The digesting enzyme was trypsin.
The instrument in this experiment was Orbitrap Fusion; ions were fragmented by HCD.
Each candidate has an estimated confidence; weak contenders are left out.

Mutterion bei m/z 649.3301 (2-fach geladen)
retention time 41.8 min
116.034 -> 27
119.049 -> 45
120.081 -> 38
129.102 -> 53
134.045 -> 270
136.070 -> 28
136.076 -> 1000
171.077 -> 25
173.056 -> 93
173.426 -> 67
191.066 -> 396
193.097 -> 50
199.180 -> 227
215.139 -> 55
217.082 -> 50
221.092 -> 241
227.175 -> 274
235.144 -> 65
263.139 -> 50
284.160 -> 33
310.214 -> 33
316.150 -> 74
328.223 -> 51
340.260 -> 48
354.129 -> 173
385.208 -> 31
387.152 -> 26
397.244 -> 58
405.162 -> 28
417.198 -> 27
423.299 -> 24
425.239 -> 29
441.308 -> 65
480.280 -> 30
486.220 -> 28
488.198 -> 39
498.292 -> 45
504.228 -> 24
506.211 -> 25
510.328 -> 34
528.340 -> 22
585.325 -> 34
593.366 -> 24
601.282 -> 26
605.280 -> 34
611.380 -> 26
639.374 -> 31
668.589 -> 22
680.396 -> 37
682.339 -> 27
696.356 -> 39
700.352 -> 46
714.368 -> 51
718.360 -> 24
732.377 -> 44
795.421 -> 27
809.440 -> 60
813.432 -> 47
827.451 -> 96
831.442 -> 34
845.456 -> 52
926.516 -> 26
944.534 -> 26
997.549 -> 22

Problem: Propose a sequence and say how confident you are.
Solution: ILLTSTSEVYGD 99%

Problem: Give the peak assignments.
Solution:
mz,ion
134.045,y1
191.066,y2
354.129,y3
227.175,b2
340.260,b3
441.308,b4
528.340,b5
845.456,b8
944.534,b9
116.034,y1-H2O
173.056,y2-H2O
423.299,b4-H2O
510.328,b5-H2O
611.380,b6-H2O
827.451,b8-H2O
926.516,b9-H2O
199.180,a2
193.097,internal YG-CO
215.139,internal LT
217.082,internal SE
221.092,internal YG
235.144,internal VY-CO
263.139,internal VY
310.214,internal LLT-H2O
316.150,internal SEV
328.223,internal LLT
405.162,internal STSE
417.198,internal TSEV
136.076,Imm-Y

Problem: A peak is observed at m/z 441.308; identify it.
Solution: At m/z 441.308 the ion is b4, which denotes the first 4 residues (ILLT), charge 1+.

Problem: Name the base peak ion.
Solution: The peak at m/z 136.076 comes from Imm-Y, that is, the immonium ion of tyrosine.

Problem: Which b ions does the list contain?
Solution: b2, b3, b4, b5, b8 and b9.